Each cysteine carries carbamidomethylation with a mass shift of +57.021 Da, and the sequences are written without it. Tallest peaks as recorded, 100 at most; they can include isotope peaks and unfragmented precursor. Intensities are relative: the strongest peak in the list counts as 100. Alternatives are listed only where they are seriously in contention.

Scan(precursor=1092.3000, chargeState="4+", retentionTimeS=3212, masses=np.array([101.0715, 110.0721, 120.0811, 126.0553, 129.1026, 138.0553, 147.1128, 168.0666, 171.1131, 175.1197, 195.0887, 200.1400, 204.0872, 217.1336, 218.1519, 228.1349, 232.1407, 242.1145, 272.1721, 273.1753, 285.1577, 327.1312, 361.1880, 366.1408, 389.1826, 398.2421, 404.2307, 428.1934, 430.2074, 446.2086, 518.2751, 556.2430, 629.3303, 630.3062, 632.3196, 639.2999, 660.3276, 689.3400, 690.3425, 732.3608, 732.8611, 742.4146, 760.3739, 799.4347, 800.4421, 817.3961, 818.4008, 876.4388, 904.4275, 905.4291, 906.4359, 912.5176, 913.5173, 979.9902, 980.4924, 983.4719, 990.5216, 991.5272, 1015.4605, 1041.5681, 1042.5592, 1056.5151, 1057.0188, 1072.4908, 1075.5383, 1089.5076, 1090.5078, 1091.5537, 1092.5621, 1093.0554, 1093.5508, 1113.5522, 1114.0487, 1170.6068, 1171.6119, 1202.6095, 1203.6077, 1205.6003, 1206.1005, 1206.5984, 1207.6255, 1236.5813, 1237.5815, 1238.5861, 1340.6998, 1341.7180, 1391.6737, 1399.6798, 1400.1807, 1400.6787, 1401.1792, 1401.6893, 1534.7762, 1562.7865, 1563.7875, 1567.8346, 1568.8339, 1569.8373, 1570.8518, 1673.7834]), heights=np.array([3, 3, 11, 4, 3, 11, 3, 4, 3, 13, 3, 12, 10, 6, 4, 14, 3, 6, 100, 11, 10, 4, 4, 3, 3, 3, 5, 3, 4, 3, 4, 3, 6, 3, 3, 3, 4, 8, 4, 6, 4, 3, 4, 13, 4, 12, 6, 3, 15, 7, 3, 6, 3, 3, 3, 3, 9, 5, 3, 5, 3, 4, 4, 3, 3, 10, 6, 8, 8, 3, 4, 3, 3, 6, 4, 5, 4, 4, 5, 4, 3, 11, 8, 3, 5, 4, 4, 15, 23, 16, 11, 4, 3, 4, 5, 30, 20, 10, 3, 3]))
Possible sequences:
1) [Acetyl]-ILVDLEPGTMDSVRSGPFGQIFRPDNFVFGQSGAGNNWAK (confidence 90%)
Chemical formula: C196H293N53O59S | Monoisotopic mass: 4365.1277 Da | Share of listed intensity explained: 37% | Cleavages seen: 14 of 39 | Observed mass: 4365.171 Da | Order not fixed by the main ion series: I1-R14, S15-F18, G19-I21, F22-V28, G30-Q31
Fragment ions: 1400.1807 is y26^2+i, 1400.6787 is y26^2+2i, 904.4275 is y9, 1399.6798 is y26^2, 200.1400 is y2-H2O, 817.3961 is y8, 1236.5813 is y12, 120.0811 is imm. F, 1401.1792 is y26^2+3i, 1089.5076 is y11, 689.3400 is y6, 1237.5815 is y12+i, 905.4291 is y9+i, 1090.5078 is y11+i, 818.4008 is y8+i, 242.1145 is int. SGP, 1206.1005 is y22^2+i, 404.2307 is y3, 1057.0188 is y19^2+i, 327.1312 is int. PDN, 361.1880 is int. NFV, 1206.5984 is y22^2+2i, 518.2751 is y4, 218.1519 is y2, 1205.6003 is y22^2, 1056.5151 is y19^2, 690.3425 is y6+i, 430.2074 is int. PFGQ, 760.3739 is y7, 129.1026 is y1-H2O, 147.1128 is y1, 1015.4605 is y10-NH3, 632.3196 is y5, 1238.5861 is y12+2i, 101.0715 is imm. Q, 1072.4908 is y11-NH3, 906.4359 is y9+2i, 389.1826 is int. SGPF

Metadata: The sample originates from Homo sapiens. Tandem mass spectra were obtained by HCD.